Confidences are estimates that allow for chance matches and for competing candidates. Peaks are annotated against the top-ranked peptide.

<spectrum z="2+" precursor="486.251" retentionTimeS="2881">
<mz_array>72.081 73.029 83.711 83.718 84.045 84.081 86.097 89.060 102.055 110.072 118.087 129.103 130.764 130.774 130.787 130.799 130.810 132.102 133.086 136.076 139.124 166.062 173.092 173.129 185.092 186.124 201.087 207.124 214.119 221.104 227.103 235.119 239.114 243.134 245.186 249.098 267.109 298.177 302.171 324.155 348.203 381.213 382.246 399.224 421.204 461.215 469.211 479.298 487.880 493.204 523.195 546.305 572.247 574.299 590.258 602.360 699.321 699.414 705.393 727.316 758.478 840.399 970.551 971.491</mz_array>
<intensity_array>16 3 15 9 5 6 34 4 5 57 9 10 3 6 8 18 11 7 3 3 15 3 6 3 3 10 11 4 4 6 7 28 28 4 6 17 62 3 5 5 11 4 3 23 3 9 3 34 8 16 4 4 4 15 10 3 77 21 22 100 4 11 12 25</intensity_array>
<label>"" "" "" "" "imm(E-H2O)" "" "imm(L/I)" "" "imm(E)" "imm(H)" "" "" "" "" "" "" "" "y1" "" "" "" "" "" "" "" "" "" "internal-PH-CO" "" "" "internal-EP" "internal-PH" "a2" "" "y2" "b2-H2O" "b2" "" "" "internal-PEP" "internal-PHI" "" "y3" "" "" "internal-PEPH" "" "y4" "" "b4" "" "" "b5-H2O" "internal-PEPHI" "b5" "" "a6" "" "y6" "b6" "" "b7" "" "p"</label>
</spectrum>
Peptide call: HEPEPHIL
Estimated confidence: 99%
Elemental formula: C44H66N12O13
Share of listed intensity explained: 68%
Backbone bonds with an ion: 5 of 7
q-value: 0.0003
Order taken from the database: H1-E2, P3-E4

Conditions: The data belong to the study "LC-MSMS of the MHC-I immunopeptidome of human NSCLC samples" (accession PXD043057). The sample was taken from Homo sapiens. Sample details: material: lung tumor tissue; clinical group: non-small cell lung carcinoma; extract: MHC class I immunoprecipitation (W6/32), eluted peptides. Sample preparation did not include digestion with a protease. Which instrument? orbitrap.